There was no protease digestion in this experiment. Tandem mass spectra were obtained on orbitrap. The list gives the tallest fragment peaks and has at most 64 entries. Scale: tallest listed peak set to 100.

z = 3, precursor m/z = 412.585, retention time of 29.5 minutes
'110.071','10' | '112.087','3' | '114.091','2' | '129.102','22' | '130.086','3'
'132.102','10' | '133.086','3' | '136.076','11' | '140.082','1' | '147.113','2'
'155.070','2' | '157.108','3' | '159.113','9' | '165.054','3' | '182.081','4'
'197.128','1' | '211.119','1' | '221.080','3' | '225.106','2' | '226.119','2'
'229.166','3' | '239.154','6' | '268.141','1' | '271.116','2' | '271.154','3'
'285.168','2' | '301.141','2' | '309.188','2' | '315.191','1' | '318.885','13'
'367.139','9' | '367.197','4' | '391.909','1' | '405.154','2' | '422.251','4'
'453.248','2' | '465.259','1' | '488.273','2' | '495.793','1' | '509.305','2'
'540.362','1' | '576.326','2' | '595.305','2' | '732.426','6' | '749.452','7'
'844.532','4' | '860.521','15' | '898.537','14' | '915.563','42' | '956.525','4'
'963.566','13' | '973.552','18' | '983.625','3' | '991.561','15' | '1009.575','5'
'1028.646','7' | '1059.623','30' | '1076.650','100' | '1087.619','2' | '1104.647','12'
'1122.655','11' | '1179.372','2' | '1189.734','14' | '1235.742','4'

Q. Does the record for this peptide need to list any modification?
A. No, none.

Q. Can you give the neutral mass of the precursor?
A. The value is 1234.733 Da, the product of (m/z − 1.00728) and 3.

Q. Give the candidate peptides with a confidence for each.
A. RQYKRKMLL [confident]

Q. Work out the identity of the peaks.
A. y1 +L at 132.102; b2 +RQ at 285.168; b4 +YK at 576.326; b5 +R at 732.426; b6 +K at 860.521; b7 +M at 991.561; b8 +L at 1104.647; y1-H2O at 114.091; b2-NH3 at 268.141; b6-NH3++ at 422.251; b7-H2O at 973.552; b8-NH3 at 1087.619; a7 at 963.566; a8 at 1076.650; precursor at 1235.742; Imm-R-NH3 at 112.087; Imm-Y at 136.076

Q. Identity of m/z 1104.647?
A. For m/z 1104.647, the assignment is b8: the first 8 residues (RQYKRKML), charge 1+.

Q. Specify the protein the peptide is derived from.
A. Serine/threonine-protein kinase TAO2 (TAOK2, Q9UL54), residues 644 to 652.

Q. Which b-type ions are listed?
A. b2, b4, b5, b6, b7 and b8.